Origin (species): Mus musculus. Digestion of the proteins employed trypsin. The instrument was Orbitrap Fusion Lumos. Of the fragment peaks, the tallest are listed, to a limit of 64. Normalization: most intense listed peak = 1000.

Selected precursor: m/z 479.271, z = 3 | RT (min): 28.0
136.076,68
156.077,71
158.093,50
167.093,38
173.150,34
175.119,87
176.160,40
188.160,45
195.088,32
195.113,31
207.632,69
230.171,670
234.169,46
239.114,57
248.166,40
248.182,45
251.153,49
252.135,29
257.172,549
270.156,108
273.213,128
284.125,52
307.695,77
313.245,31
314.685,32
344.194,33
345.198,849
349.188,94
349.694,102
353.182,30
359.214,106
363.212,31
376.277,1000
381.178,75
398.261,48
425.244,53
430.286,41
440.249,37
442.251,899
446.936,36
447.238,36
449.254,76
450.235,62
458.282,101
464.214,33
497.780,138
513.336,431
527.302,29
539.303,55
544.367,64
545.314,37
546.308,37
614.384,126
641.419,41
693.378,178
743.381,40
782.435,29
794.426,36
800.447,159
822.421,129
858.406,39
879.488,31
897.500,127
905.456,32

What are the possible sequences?
* (+229.16)-DPPPGETHK(+229.16) - 99%

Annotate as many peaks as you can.
376.28 y1 | 513.34 y2 | 257.17 y2^2+ | 614.38 y3 | 307.70 y3^2+ | 800.45 y5 | 897.50 y6 | 449.25 y6^2+ | 497.78 y7^2+ | 546.31 y8^2+ | 345.20 b1 | 442.25 b2 | 539.30 b3 | 693.38 b5 | 822.42 b6 | 363.21 y4-H2O^2+ | 782.44 y5-H2O | 879.49 y6-H2O | 440.25 y6-H2O^2+ | 905.46 b7-H2O | 794.43 a6 | 195.11 internal-PP | 239.11 internal-TH | 252.14 internal-PPG | 284.13 internal-PGE | 349.19 internal-PPPG | 381.18 internal-PPGE | 230.17 whole tag